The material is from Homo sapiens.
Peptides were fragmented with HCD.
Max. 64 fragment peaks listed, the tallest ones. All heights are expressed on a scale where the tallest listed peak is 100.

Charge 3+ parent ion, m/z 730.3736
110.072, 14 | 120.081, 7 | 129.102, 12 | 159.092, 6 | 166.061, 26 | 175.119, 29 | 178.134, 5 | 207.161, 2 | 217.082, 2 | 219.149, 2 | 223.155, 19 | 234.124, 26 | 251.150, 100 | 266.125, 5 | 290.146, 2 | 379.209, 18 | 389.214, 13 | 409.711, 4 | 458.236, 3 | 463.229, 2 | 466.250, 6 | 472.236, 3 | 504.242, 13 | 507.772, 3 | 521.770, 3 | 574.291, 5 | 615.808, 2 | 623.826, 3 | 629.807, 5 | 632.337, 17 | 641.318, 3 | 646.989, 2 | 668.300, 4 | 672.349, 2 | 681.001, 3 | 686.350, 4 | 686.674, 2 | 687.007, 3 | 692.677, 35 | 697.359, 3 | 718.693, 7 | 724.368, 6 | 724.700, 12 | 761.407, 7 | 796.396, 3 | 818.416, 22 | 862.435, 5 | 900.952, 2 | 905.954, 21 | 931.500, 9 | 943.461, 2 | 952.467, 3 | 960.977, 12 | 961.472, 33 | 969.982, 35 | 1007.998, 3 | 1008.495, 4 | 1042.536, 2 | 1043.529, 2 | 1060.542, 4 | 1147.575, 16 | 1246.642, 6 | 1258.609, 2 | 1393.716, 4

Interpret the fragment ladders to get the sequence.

With m/z 730.3736 and charge 3+, the precursor has a neutral mass of 2188.099 Da.

y ions in order from the C-terminus, measured from water plus a proton (19.018):
y1 175.119: +156.101 = R
y2 290.146: +115.027 = D
y3 389.214: +99.068 = V
y4 504.242: +115.028 = D
y5 632.337: +128.095 = K
y6 818.416: +186.079 = W
y7 931.500: +113.084 = L/I
y8 1060.542: +129.042 = E
y9 1147.575: +87.033 = S
y10 1246.642: +99.067 = V
y11 1393.716: +147.074 = F
Remainder from the last y ion to MH+: 795.39 = residues left unassigned

The b series is read from the N-terminus and starts from a proton (1.007):
b2 251.150: +250.143 = possibly H + L/I
b3 379.209: +128.059 = Q
b(n) 668.300: +289.091 = possibly C(+57.02) + E
b(n) 796.396: +128.096 = K
b(n) 943.461: +147.065 = F
b(n) 1042.536: +99.075 = V
b(n) 1258.609: +216.073 = possibly D + T, or E + S

These singly charged ions give only part of the sequence: [gap 250.143]Q[gap 289.091]KFVSELWKDVDR. L = Leu or Ile.

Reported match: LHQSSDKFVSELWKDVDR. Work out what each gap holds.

- LH: calculated 250.143, observed 250.143
- SSD: calculated 289.091, observed 289.091
Total: 2188.091 Da calculated, 2188.099 Da from the precursor.

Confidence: secure, 99%
Labelled peaks: 175.119: y1; 290.146: y2; 389.214: y3; 504.242: y4; 632.337: y5; 818.416: y6; 409.711: y6^2; 931.500: y7; 466.250: y7^2; 1060.542: y8; 1147.575: y9; 574.291: y9^2; 1246.642: y10; 623.826: y10^2; 1393.716: y11; 697.359: y11^2; 761.407: y12^2; 862.435: y14^2; 905.954: y15^2; 969.982: y16^2; 646.989: y16^3; 692.677: y17^3; 251.150: b2; 379.209: b3; 668.300: b6; 796.396: b7; 943.461: b8; 472.236: b8^2; 1042.536: b9; 521.770: b9^2; 1258.609: b11; 629.807: b11^2; 686.350: b12^2; 900.952: b15^2; 1007.998: b17^2; 960.977: y16-H2O^2; 961.472: y16-NH3^2; 463.229: b8-H2O^2; 223.155: a2; 724.368: parent-H2O^3; 724.700: parent-NH3^3; 217.082: int. SE; 266.125: int. HQ; 110.072: Imm-H; 120.081: Imm-F; 159.092: Imm-W; 1008.495: b17^2 isotope